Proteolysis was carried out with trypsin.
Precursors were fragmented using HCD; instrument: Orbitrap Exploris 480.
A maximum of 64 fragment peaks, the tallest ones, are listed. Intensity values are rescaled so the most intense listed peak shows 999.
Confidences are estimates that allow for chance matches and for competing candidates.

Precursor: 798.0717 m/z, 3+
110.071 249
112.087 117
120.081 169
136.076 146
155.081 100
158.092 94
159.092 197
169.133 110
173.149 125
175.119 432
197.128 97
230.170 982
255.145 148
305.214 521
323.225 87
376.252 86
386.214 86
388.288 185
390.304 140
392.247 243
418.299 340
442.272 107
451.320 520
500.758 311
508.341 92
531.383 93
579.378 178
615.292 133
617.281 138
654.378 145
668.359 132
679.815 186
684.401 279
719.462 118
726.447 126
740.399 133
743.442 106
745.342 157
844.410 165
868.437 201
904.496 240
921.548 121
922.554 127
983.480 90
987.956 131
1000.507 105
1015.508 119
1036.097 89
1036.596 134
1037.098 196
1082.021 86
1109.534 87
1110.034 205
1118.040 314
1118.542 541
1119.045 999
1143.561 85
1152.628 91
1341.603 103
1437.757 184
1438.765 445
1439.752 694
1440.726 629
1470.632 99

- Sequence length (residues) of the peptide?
  Length: 18 residues.

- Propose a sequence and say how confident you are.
  (+304.21)-ILTSWEENDRVQC(+57.02)AGGPR
Conf.: very strong, 99%

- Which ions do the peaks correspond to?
  y1 175.119
y4 386.214
y6 617.281
y7 745.342
y8 844.410
y9 1000.507
y9^2 500.758
y11^2 615.292
y12^2 679.815
y17^2 987.956
b1 418.299
b2 531.383
b4 719.462
y1-NH3 158.092
y2-NH3 255.145
y9-NH3 983.480
y12-NH3 1341.603
y13-NH3 1470.632
a1 390.304
imm(R-NH3) 112.087
imm(W) 159.092
tag ion 305.214
Probable second peptide in the scan: (+304.21)-SFEEAFQK(+304.21) (2+), giving y1 451.320, y2 579.378, b3 668.359, y3 726.447, b5 868.437, b6 1015.508, b7 1143.561